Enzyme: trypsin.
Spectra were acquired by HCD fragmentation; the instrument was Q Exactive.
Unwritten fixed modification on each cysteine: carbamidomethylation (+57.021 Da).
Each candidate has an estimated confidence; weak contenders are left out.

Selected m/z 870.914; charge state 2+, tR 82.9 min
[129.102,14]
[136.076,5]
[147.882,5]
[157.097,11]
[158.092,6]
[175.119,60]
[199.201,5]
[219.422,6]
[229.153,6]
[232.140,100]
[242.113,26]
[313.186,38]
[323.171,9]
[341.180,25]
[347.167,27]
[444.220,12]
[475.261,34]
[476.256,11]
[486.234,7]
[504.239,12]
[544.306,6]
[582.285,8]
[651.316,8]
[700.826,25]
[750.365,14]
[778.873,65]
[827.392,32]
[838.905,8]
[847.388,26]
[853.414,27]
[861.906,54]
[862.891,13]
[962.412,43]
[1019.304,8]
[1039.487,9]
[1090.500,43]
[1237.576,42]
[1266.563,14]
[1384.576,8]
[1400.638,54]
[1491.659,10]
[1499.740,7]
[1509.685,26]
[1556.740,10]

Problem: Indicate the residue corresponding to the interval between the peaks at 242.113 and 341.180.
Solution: The two peaks differ by 99.067; this matches valine (V), residue mass 99.068.

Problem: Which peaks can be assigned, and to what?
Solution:
| m/z | ion |
|---|---|
| 175.119 | y1 |
| 232.140 | y2 |
| 347.167 | y3 |
| 475.261 | y4 |
| 847.388 | y7 |
| 962.412 | y8 |
| 1090.500 | y9 |
| 1237.576 | y10 |
| 1400.638 | y11 |
| 700.826 | y11²⁺ |
| 750.365 | y12²⁺ |
| 1556.740 | y13 |
| 778.873 | y13²⁺ |
| 827.392 | y14²⁺ |
| 242.113 | b3 |
| 341.180 | b4 |
| 504.239 | b5 |
| 651.316 | b6 |
| 1266.563 | b11 |
| 1509.685 | b13 |
| 158.092 | y1-NH3 |
| 323.171 | b4-H2O |
| 486.234 | b5-H2O |
| 1491.659 | b13-H2O |
| 157.097 | a2 |
| 313.186 | a4 |
| 861.906 | precursor-H2O²⁺ |
| 136.076 | imm Y |

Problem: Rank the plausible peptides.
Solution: SPGVYFKDEQDKN[Deamidated]GR, probability 99%

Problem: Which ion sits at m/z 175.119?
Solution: m/z 175.119 represents y1, namely the last residue (R), charge 1+.